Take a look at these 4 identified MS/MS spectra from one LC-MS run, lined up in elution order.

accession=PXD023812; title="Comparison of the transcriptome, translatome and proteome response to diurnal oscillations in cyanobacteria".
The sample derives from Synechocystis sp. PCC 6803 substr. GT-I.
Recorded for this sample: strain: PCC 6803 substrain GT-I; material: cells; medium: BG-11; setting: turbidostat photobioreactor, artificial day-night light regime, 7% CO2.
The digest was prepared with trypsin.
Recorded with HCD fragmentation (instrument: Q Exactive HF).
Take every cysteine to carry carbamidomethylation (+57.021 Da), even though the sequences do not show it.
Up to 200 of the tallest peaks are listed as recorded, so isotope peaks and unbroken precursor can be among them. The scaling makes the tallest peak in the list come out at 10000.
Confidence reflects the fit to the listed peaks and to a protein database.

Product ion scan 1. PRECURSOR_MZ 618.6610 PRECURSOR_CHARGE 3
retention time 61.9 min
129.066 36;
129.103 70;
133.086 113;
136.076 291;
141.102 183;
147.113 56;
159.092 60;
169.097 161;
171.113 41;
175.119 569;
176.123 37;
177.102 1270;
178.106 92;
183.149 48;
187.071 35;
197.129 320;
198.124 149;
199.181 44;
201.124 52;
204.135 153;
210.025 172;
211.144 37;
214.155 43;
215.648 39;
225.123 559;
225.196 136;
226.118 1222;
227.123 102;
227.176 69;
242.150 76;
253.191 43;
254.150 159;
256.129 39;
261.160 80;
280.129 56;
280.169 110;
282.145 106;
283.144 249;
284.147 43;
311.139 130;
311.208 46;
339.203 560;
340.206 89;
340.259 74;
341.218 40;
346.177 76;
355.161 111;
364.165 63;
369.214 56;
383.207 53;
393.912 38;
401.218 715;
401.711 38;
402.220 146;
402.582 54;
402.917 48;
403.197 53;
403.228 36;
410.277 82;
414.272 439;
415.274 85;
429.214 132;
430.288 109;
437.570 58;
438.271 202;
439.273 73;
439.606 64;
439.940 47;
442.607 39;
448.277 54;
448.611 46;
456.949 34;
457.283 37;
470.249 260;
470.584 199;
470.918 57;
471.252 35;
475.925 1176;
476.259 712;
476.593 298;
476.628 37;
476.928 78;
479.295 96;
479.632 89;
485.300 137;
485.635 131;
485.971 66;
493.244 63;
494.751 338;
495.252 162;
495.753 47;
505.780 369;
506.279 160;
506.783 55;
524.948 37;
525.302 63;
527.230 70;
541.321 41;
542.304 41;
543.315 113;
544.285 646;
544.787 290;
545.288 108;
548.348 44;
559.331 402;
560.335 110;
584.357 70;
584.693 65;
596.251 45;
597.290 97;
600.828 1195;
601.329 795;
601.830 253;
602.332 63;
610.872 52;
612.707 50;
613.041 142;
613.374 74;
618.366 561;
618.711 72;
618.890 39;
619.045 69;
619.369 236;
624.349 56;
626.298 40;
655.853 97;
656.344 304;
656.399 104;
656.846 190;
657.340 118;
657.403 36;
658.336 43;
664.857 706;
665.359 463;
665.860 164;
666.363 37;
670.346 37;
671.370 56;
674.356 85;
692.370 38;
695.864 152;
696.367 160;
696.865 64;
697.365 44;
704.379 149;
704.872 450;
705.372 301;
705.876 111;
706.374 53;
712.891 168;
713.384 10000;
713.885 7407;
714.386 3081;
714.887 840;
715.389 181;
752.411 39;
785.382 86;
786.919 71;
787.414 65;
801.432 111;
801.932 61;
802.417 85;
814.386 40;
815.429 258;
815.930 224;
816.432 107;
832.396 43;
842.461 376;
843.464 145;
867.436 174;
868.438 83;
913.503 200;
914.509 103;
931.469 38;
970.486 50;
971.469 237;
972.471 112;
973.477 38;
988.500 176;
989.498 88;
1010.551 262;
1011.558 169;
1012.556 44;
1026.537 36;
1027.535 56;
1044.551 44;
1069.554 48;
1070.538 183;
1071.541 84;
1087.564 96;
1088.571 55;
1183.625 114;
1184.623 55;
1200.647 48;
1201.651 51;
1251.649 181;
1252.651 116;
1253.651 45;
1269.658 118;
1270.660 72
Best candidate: YFFSVSLPAGEIEPLGK
Conf.: 90%
Formula: C89H132N18O25
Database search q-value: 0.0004
Protein: Slr1266 protein (slr1266, P74179)
Location: 63-79
Species: Synechocystis sp.
Order not fixed by the main ion series: Y1-F2, F3-L7, G10-E11, P14-L15
Fragment matches: 129.103 [y1-H2O]; 136.076 [Y immonium]; 147.113 [y1]; 204.135 [y2]; 283.144 [a2]; 284.147 [a2 M+1]; 311.139 [b2]; 414.272 [y4]; 415.274 [y4 M+1]; 505.780 [y10++]; 506.279 [y10++ M+1]; 506.783 [y10++ M+2]; 525.302 [y5-H2O]; 527.230 [b4-H2O]; 543.315 [y5]; 626.298 [b5-H2O]; 656.399 [y6]; 657.403 [y6 M+1]; 842.461 [y8]; 843.464 [y8 M+1]; 913.503 [y9]; 914.509 [y9 M+1]; 1010.551 [y10]; 1011.558 [y10 M+1]; 1012.556 [y10 M+2]

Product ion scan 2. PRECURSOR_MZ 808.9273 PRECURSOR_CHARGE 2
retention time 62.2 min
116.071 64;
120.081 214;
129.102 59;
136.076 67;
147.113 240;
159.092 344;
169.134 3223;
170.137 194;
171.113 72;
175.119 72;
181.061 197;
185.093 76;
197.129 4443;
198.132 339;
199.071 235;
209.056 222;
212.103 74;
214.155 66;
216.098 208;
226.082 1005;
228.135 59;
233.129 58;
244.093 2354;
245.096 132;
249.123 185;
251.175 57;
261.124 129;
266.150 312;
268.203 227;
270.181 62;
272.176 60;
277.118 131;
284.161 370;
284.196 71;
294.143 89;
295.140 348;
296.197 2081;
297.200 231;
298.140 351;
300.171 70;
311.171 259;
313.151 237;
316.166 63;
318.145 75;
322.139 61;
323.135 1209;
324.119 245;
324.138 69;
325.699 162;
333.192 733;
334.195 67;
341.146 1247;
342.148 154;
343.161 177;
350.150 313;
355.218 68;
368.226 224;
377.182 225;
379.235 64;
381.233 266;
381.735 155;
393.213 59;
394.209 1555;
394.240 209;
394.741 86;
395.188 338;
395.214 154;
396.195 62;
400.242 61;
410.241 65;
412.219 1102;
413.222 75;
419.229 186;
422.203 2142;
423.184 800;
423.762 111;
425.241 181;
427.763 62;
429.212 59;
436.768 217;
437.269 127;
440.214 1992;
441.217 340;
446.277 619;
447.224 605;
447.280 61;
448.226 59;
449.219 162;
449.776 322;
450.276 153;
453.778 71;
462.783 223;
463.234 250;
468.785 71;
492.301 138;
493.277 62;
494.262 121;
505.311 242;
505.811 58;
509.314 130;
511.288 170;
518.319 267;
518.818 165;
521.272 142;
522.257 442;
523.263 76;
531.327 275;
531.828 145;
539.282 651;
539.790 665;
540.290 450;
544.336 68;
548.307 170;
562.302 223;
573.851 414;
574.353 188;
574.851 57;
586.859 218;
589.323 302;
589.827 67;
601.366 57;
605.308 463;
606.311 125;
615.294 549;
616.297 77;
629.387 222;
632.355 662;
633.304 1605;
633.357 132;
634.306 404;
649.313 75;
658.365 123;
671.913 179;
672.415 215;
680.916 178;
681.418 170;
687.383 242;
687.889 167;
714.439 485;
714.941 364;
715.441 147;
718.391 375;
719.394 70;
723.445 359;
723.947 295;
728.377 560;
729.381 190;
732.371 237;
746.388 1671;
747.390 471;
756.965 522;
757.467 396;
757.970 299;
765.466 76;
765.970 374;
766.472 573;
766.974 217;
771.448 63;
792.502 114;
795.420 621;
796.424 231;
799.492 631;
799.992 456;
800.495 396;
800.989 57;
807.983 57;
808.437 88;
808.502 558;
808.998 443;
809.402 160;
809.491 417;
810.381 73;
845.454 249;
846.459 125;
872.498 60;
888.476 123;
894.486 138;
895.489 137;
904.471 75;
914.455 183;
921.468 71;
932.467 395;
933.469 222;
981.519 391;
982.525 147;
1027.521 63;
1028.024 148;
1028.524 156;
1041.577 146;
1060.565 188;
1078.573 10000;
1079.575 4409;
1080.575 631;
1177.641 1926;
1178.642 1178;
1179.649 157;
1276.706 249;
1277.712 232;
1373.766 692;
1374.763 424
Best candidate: ENPVVPSVYWIWK
Conf.: 99%
Formula: C80H113N17O19
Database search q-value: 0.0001
Protein: NAD(P)H-quinone oxidoreductase subunit J (ndhJ, P19125)
Location: 114-126
Species: Synechocystis sp.
Order not fixed by the main ion series: E1-N2
Fragment matches: 129.102 [y1-H2O]; 136.076 [Y immonium]; 147.113 [y1]; 159.092 [W immonium]; 169.134 [PV-CO internal]; 170.137 [PV-CO internal M+1]; 185.093 [PS internal]; 197.129 [PV internal]; 198.132 [PV internal M+1]; 212.103 [NP internal]; 216.098 [a2]; 226.082 [b2-H2O]; 244.093 [b2]; 245.096 [b2 M+1]; 266.150 [VPS-H2O internal]; 272.176 [WI-CO internal]; 284.161 [VPS internal]; 296.197 [PVV internal]; 297.200 [PVV internal M+1]; 300.171 [WI internal]; 311.171 [NPV internal]; 313.151 [a3]; 316.166 [y2-NH3]; 323.135 [b3-H2O]; 324.119 [b3-NH3]; 324.138 [b3-H2O M+1]; 333.192 [y2]; 334.195 [y2 M+1]; 341.146 [b3]; 342.148 [b3 M+1]; 350.150 [YW internal]; 410.241 [NPVV internal]; 412.219 [a4]; 413.222 [a4 M+1]; 422.203 [b4-H2O]; 423.184 [b4-NH3]; 440.214 [b4]; 441.217 [b4 M+1]; 446.277 [y3]; 447.224 [PSVY internal]; 447.280 [y3 M+1]; 448.226 [PSVY internal M+1]; 449.219 [VYW internal]; 463.234 [YWI internal]; 511.288 [a5]; 521.272 [b5-H2O]; 522.257 [b5-NH3]; 523.263 [b5-NH3 M+1]; 539.282 [b5]; 539.790 [y8++]; 540.290 [y8++ M+1]; 562.302 [VYWI internal]; 589.323 [y9++]; 589.827 [y9++ M+1]; 632.355 [y4]; 633.304 [PSVYW internal]; 633.357 [y4 M+1]; 634.306 [PSVYW internal M+1]; 649.313 [YWIW internal]; 687.383 [y11++]; 687.889 [y11++ M+1]; 746.388 [PSVYWI internal]; 747.390 [PSVYWI internal M+1]; 795.420 [y5]; 796.424 [y5 M+1]; 894.486 [y6]; 895.489 [y6 M+1]; 981.519 [y7]; 982.525 [y7 M+1]; 1060.565 [y8-H2O]; 1078.573 [y8]; 1079.575 [y8 M+1]; 1080.575 [y8 M+2]; 1177.641 [y9]; 1178.642 [y9 M+1]; 1179.649 [y9 M+2]; 1276.706 [y10]; 1277.712 [y10 M+1]; 1373.766 [y11]; 1374.763 [y11 M+1]

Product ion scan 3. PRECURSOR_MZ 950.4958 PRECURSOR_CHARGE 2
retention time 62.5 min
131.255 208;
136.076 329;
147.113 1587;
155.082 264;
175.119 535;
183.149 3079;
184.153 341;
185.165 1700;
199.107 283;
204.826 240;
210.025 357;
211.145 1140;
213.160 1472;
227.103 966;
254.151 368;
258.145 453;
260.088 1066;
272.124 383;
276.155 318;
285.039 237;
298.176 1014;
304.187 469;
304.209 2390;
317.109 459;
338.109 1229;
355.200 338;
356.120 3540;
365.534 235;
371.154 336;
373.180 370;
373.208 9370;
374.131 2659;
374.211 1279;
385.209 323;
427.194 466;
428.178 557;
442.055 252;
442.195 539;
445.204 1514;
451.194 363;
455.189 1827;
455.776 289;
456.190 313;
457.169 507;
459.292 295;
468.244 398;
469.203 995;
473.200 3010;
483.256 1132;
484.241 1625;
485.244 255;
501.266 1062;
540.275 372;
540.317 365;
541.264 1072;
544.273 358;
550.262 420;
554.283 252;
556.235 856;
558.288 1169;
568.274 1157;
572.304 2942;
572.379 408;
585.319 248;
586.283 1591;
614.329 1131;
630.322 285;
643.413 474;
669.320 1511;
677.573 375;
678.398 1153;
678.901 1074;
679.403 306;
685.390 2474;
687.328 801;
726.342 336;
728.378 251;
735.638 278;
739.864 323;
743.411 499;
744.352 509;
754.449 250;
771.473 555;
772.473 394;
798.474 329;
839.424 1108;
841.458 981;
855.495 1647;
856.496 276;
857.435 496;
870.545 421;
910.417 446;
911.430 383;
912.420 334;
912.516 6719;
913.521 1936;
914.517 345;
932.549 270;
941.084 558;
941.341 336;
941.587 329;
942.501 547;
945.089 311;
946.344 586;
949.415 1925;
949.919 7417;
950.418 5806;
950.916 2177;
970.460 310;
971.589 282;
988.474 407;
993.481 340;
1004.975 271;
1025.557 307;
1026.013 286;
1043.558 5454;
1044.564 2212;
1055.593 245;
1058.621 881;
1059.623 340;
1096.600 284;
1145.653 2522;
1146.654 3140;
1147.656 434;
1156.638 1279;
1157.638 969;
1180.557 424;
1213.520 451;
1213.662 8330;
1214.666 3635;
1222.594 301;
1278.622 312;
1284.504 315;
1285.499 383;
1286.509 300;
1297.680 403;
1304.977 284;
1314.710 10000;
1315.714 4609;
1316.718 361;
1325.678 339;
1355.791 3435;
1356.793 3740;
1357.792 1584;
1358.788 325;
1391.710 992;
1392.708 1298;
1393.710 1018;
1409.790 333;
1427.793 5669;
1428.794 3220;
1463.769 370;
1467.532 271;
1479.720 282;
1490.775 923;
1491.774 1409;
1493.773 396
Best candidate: GGSGDVLTGLMGGILAQPEK
Conf.: 99%
Formula: C81H138N22O28S
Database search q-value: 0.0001
Protein: Bifunctional NAD(P)H-hydrate repair enzyme Nnr (nnr, P74217)
Location: 443-462
Species: Synechocystis sp.
Order not fixed by the main ion series: G1-D5
Fragment matches: 147.113 [y1]; 185.165 [VL-CO internal]; 199.107 [PE-CO internal]; 213.160 [VL internal]; 227.103 [PE internal]; 258.145 [y2-H2O]; 260.088 [SGD internal]; 272.124 [GDV internal]; 276.155 [y2]; 317.109 [GSGD internal]; 355.200 [y3-H2O]; 356.120 [b5-H2O]; 373.208 [y3]; 374.131 [b5]; 374.211 [y3 M+1]; 385.209 [GDVL internal]; 445.204 [a6]; 455.189 [b6-H2O]; 456.190 [b6-H2O M+1]; 473.200 [b6]; 483.256 [y4-H2O]; 484.241 [y4-NH3]; 485.244 [y4-NH3 M+1]; 501.266 [y4]; 558.288 [a7]; 568.274 [b7-H2O]; 572.304 [y5]; 586.283 [b7]; 669.320 [b8-H2O]; 685.390 [y6]; 687.328 [b8]; 726.342 [b9-H2O]; 744.352 [b9]; 798.474 [y7]; 839.424 [b10-H2O]; 855.495 [y8]; 856.496 [y8 M+1]; 857.435 [b10]; 912.516 [y9]; 913.521 [y9 M+1]; 914.517 [y9 M+2]; 970.460 [b11-H2O]; 988.474 [b11]; 1043.558 [y10]; 1044.564 [y10 M+1]; 1156.638 [y11]; 1157.638 [y11 M+1]; 1213.662 [y12]; 1214.666 [y12 M+1]; 1297.680 [y13-NH3]; 1314.710 [y13]; 1315.714 [y13 M+1]; 1316.718 [y13 M+2]; 1409.790 [y14-H2O]; 1427.793 [y14]; 1428.794 [y14 M+1]

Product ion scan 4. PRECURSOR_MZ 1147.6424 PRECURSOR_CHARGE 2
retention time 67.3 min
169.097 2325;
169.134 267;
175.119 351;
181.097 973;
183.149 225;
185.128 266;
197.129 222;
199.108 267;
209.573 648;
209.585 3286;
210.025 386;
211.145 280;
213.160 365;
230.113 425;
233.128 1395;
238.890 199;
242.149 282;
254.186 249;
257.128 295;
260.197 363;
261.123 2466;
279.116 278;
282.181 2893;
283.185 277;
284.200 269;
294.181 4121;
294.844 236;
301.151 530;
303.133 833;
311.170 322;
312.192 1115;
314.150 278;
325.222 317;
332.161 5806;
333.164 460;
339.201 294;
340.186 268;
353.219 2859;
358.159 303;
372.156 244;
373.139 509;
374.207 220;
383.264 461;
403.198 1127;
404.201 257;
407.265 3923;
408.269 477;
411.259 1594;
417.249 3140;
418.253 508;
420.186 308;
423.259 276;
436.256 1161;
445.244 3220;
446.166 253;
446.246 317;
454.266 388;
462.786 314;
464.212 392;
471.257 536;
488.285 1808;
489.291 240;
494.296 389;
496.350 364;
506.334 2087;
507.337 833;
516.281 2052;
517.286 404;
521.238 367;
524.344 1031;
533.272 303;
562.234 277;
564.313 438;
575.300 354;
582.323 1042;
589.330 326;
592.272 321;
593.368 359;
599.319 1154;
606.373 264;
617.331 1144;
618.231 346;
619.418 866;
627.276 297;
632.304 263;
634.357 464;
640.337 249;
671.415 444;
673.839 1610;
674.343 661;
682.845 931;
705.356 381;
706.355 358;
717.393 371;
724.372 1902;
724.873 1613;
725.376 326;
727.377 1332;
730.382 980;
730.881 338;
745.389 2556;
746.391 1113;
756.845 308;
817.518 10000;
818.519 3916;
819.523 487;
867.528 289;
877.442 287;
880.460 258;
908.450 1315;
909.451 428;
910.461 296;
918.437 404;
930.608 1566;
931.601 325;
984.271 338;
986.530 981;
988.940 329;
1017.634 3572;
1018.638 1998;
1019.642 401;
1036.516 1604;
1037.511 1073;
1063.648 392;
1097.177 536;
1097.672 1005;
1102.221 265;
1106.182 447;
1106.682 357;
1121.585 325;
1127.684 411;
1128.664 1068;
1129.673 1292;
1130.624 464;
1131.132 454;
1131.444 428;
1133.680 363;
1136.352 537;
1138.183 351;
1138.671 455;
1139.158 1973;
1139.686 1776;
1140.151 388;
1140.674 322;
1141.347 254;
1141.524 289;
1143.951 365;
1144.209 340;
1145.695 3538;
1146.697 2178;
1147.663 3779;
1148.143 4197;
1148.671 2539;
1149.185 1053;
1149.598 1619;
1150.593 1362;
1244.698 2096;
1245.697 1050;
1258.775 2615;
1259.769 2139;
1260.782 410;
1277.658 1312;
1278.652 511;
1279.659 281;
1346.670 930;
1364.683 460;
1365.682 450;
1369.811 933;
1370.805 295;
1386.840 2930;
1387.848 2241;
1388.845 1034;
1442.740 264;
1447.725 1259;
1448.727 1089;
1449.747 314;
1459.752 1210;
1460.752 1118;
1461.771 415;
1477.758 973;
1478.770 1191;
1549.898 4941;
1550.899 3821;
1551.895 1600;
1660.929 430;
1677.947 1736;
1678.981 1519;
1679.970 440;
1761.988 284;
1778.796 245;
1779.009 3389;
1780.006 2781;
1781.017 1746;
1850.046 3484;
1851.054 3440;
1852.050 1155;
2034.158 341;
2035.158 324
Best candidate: YPAIATQYQIQSLPTLVLFK
Conf.: 95%
Formula: C110H172N24O29
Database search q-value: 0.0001
Protein: Thioredoxin-like protein slr0233 (slr0233, P52232)
Location: 61-80
Species: Synechocystis sp.
Order not fixed by the main ion series: Y1-P2, P14-T15, F19-K20
Fragment matches: 169.097 [PA internal]; 181.097 [PT-H2O internal]; 183.149 [LP-CO internal]; 185.128 [AI internal]; 199.108 [PT internal]; 211.145 [LP internal]; 213.160 [LV internal]; 230.113 [TQ internal]; 233.128 [a2]; 242.149 [QI internal]; 261.123 [b2]; 282.181 [PAI internal]; 283.185 [PAI internal M+1]; 294.181 [y2]; 301.151 [ATQ internal]; 312.192 [LPT internal]; 314.150 [b3-H2O]; 332.161 [b3]; 333.164 [b3 M+1]; 353.219 [PAIA internal]; 407.265 [y3]; 408.269 [y3 M+1]; 411.259 [PTLV internal]; 417.249 [a4]; 418.253 [a4 M+1]; 420.186 [QYQ internal]; 445.244 [b4]; 446.246 [b4 M+1]; 454.266 [PAIAT internal]; 464.212 [ATQY internal]; 488.285 [a5]; 489.291 [a5 M+1]; 506.334 [y4]; 507.337 [y4 M+1]; 516.281 [b5]; 517.286 [b5 M+1]; 521.238 [TQYQ internal]; 524.344 [PTLVL internal]; 533.272 [QYQI internal]; 582.323 [PAIATQ internal]; 589.330 [a6]; 599.319 [b6-H2O]; 617.331 [b6]; 619.418 [y5]; 671.415 [PTLVLF internal]; 717.393 [a7]; 727.377 [b7-H2O]; 745.389 [b7]; 746.391 [b7 M+1]; 817.518 [y7]; 818.519 [y7 M+1]; 819.523 [y7 M+2]; 880.460 [a8]; 908.450 [b8]; 909.451 [b8 M+1]; 910.461 [b8 M+2]; 930.608 [y8]; 1017.634 [y9]; 1018.638 [y9 M+1]; 1019.642 [y9 M+2]; 1036.516 [b9]; 1037.511 [b9 M+1]; 1127.684 [y10-H2O]; 1128.664 [y10-NH3]; 1129.673 [y10-NH3 M+1]; 1145.695 [y10]; 1146.697 [y10 M+1]; 1149.598 [b10]; 1150.593 [b10 M+1]; 1258.775 [y11]; 1259.769 [y11 M+1]; 1260.782 [y11 M+2]; 1277.658 [b11]; 1278.652 [b11 M+1]; 1279.659 [b11 M+2]; 1346.670 [b12-H2O]; 1364.683 [b12]; 1365.682 [b12 M+1]; 1369.811 [y12-NH3]; 1370.805 [y12-NH3 M+1]; 1386.840 [y12]; 1387.848 [y12 M+1]; 1388.845 [y12 M+2]; 1459.752 [b13-H2O]; 1460.752 [b13-H2O M+1]; 1477.758 [b13]; 1478.770 [b13 M+1]; 1549.898 [y13]; 1550.899 [y13 M+1]; 1551.895 [y13 M+2]; 1660.929 [y14-NH3]; 1677.947 [y14]; 1761.988 [y15-NH3]; 1779.009 [y15]; 1780.006 [y15 M+1]; 1781.017 [y15 M+2]; 1850.046 [y16]; 1851.054 [y16 M+1]; 1852.050 [y16 M+2]; 2034.158 [y18]; 2035.158 [y18 M+1]